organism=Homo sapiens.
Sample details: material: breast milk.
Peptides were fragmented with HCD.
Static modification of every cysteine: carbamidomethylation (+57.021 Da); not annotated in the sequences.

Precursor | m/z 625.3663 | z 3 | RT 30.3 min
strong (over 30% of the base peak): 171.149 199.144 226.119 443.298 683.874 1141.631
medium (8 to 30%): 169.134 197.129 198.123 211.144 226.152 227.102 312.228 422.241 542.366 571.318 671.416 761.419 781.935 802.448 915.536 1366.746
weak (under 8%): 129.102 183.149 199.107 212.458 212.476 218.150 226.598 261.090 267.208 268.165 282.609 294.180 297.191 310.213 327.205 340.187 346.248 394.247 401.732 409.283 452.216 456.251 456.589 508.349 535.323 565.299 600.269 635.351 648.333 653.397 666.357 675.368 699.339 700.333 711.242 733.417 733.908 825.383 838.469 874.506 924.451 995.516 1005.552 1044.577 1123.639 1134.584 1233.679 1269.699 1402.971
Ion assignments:
| m/z | ion |
|---|---|
| 218.15 | y2 +AK |
| 346.25 | y3 +K |
| 443.30 | y4 +P |
| 542.37 | y5 +V |
| 671.42 | y6 +E |
| 802.45 | y7 +M |
| 401.73 | y7^2+ |
| 915.54 | y8 +I |
| 1044.58 | y9 +E |
| 1141.63 | y10 +P |
| 571.32 | y10^2+ |
| 1269.70 | y11 +Q |
| 635.35 | y11^2+ |
| 1366.75 | y12 +P |
| 683.87 | y12^2+ |
| 733.42 | y13^2+ +V |
| 781.94 | y14^2+ +P |
| 838.47 | y15^2+ +L |
| 199.14 | b2 +VV |
| 312.23 | b3 +L |
| 409.28 | b4 +P |
| 508.35 | b5 +V |
| 129.10 | y1-H2O |
| 653.40 | y6-H2O |
| 327.21 | y6-H2O^2+ |
| 675.37 | y12-NH3^2+ |
| 171.15 | a2 |
| 169.13 | internal PV-CO |
| 183.15 | internal LP-CO |
| 197.13 | internal PV |
| 198.12 | internal PQ-CO |
| 199.11 | internal PE-CO |
| 211.14 | internal LP |
| 226.12 | internal PQ |
| 227.10 | internal PE |
| 261.09 | internal ME |
| 294.18 | internal PVP |
| 297.19 | internal PKA |
| 310.21 | internal VLP |
| 340.19 | internal PEI |
| 422.24 | internal PVPQ |
| 452.22 | internal PQPE |
| 565.30 | internal PQPEI |
| 600.27 | internal PEIME |
| 648.33 | internal PVPQPE |
| 699.34 | internal PEIMEV |
Possible peptides:
1) VVLPVPQPEIMEVPKAK | 99%
Cleavages seen: 14 of 16 | From protein: Beta-casein (CSN2, P05814) | Taxon: Homo sapiens